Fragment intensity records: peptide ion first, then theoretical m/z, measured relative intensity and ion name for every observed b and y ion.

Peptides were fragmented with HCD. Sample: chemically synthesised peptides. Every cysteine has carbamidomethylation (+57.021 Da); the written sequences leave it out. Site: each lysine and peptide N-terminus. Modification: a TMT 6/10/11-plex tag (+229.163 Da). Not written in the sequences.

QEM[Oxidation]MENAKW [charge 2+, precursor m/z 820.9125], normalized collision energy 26
1283.596,260 "y8"
1154.554,120 "y7"
1079.470,150 "b7"
1007.518,130 "y6"
894.390,140 "b5"
876.478,170 "y5"
747.435,260 "y4"
718.868,999 "b8 2+"
633.392,120 "y3"
562.355,170 "y2"
487.271,400 "b2"
358.229,270 "b1"

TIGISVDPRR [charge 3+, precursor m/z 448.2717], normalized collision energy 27
915.535,190 "b7"
701.440,20 "b5"
614.407,30 "b4"
584.848,10 "b9 2+"
501.323,30 "b3"
444.302,20 "b2"
428.273,20 "y3"
365.204,10 "y6 2+"
331.218,10 "b1"
214.640,999 "y3 2+"
175.119,30 "y1"

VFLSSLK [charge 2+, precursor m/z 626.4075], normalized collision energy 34
923.576,629 "y6"
876.539,90 "b6"
776.508,300 "y5"
763.455,140 "b5"
676.423,170 "b4"
663.424,599 "y4"
589.391,420 "b3"
576.392,270 "y3"
489.360,150 "y2"
476.307,519 "b2"
376.276,420 "y1"
329.239,999 "b1"

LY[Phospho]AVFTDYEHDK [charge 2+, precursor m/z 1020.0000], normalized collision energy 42
1283.611,90 "y8"
1136.542,50 "y7"
1119.532,150 "b7"
1035.495,50 "y6"
920.468,130 "y5"
903.458,130 "b5"
757.404,120 "y4"
756.389,300 "b4"
657.321,519 "b3"
628.362,360 "y3"
586.284,480 "b2"
491.303,210 "y2"
376.276,999 "y1"
343.254,480 "b1"

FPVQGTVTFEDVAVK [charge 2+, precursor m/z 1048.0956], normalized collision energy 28
1719.916,280 "b14"
1718.953,190 "y14"
1620.847,50 "b13"
1549.810,50 "b12"
1522.831,50 "y12"
1450.742,170 "b11"
1394.773,140 "y11"
1337.751,50 "y10"
1335.715,50 "b10"
1236.704,60 "y9"
1206.672,30 "b9"
1137.635,190 "y8"
1059.604,70 "b8"
1036.588,70 "y7"
958.556,160 "b7"
889.519,100 "y6"
859.980,350 "y14 2+"
859.488,80 "b6"
761.919,30 "y12 2+"
760.477,130 "y5"
758.440,50 "b5"
701.418,200 "b4"
645.450,400 "y4"
573.360,170 "b3"
546.381,240 "y3"
475.344,240 "y2"
474.291,50 "b2"
377.239,999 "b1"
376.276,529 "y1"

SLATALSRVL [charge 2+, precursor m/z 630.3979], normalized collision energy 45
943.594,140 "y9"
873.524,140 "b7"
830.509,170 "y8"
786.492,270 "b6"
759.472,100 "y7"
673.408,999 "b5"
658.425,80 "y6"
602.371,799 "b4"
587.388,100 "y5"
515.316,160 "b8 2+"
501.323,609 "b3"
474.303,70 "y4"
430.286,480 "b2"
387.271,100 "y3"
317.202,709 "b1"
231.170,300 "y2"
132.102,80 "y1"

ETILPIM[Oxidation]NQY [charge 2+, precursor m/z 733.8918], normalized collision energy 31
1157.644,30 "b8"
1043.601,80 "b7"
896.565,290 "b6"
894.439,10 "y7"
783.481,70 "b5"
781.355,70 "y6"
686.429,999 "b4"
573.345,330 "b3"
571.218,20 "y4"
460.260,60 "b2"
424.183,20 "y3"
359.213,20 "b1"
310.140,10 "y2"

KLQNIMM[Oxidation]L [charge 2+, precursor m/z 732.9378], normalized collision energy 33
1186.738,70 "b6"
1055.698,110 "b5"
942.614,110 "b4"
828.571,50 "b3"
700.512,40 "b2"
667.390,380 "b7 2+"
593.873,999 "b6 2+"
587.428,80 "b1"
528.352,799 "b5 2+"
471.810,450 "b4 2+"
410.178,90 "y3"
279.137,160 "y2"

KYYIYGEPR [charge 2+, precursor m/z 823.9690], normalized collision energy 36
1375.766,370 "b7"
1246.724,110 "b6"
1189.702,90 "b5"
1060.510,150 "y8"
1026.639,160 "b4"
913.555,200 "b3"
897.446,70 "y7"
750.491,110 "b2"
736.913,60 "b8 2+"
734.383,40 "y6"
688.387,250 "b7 2+"
623.865,140 "b6 2+"
621.299,80 "y5"
595.355,90 "b5 2+"
587.428,220 "b1"
513.823,120 "b4 2+"
458.236,40 "y4"
272.172,999 "y2"
175.119,220 "y1"

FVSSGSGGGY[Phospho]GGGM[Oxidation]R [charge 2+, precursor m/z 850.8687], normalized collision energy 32
1526.618,40 "b14"
1379.583,40 "b13"
1324.499,80 "y14"
1322.562,50 "b12"
1265.540,40 "b11"
1225.430,150 "y13"
1208.519,90 "b10"
1138.398,70 "y12"
1051.366,60 "y11"
994.345,20 "y10"
965.489,70 "b9"
908.468,80 "b8"
907.313,60 "y9"
794.425,190 "b6"
707.393,170 "b5"
650.371,210 "b4"
563.339,340 "b3"
493.219,40 "y5"
476.307,769 "b2"
436.197,30 "y4"
379.176,50 "y3"
377.239,999 "b1"
322.154,30 "y2"
175.119,370 "y1"

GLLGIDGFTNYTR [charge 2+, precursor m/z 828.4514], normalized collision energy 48
1143.543,30 "y10"
1002.582,30 "b8"
858.410,310 "y7"
855.514,250 "b7"
801.389,20 "y6"
798.492,270 "b6"
683.465,110 "b5"
654.321,30 "y5"
570.381,679 "b4"
553.273,60 "y4"
513.360,340 "b3"
439.230,70 "y3"
400.276,609 "b2"
287.192,999 "b1"
276.167,80 "y2"
175.119,500 "y1"

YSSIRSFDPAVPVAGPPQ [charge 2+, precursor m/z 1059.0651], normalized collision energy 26
1776.948,100 "b15"
1719.927,70 "b14"
1648.890,50 "b13"
1452.768,470 "b11"
1353.700,30 "b10"
1185.610,819 "b8"
1070.583,20 "b7"
986.031,40 "b17 2+"
937.504,210 "b16 2+"
932.520,519 "y10"
923.515,10 "b6"
888.978,340 "b15 2+"
860.467,290 "b14 2+"
836.483,20 "b5"
824.948,130 "b13 2+"
775.920,30 "y15 2+"
775.414,40 "b12 2+"
764.430,50 "y8"
726.888,160 "b11 2+"
680.382,20 "b4"
677.354,10 "b10 2+"
665.362,999 "y7"
480.266,10 "b2"
469.241,150 "y5"
398.203,290 "y4"
393.234,30 "b1"
341.182,829 "y3"
244.129,170 "y2"
147.076,10 "y1"

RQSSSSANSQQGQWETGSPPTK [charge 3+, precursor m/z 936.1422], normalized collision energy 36
1575.767,50 "b13"
1447.709,40 "b12"
1416.732,30 "y11"
1390.687,50 "b11"
1262.629,100 "b10"
1231.652,110 "y9"
1134.570,50 "b9"
1068.499,110 "b18 2+"
1047.538,80 "b8"
1045.573,140 "y8"
1024.983,100 "b17 2+"
996.472,90 "b16 2+"
945.948,220 "b15 2+"
933.495,40 "b7"
916.530,270 "y7"
881.427,130 "b14 2+"
862.458,30 "b6"
815.482,220 "y6"
788.387,370 "b13 2+"
775.426,20 "b5"
724.358,150 "b12 2+"
695.847,160 "b11 2+"
688.394,10 "b4"
671.429,999 "y4"
631.818,100 "b10 2+"
574.376,320 "y3"
567.789,40 "b9 2+"
524.273,50 "b8 2+"
477.323,80 "y2"
467.251,20 "b7 2+"
386.271,30 "b1"
376.276,110 "y1"
336.218,300 "y4 2+"
287.692,80 "y3 2+"

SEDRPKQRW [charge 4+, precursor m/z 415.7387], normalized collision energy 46
814.426,90 "b5"
672.373,170 "y8 2+"
586.345,50 "b6 2+"
561.272,999 "b3"
472.287,250 "y5 2+"
446.245,779 "b2"
423.761,90 "y4 2+"
367.228,50 "y6 3+"
361.198,120 "y2"
359.190,100 "b4 2+"
317.202,729 "b1"
205.097,130 "y1"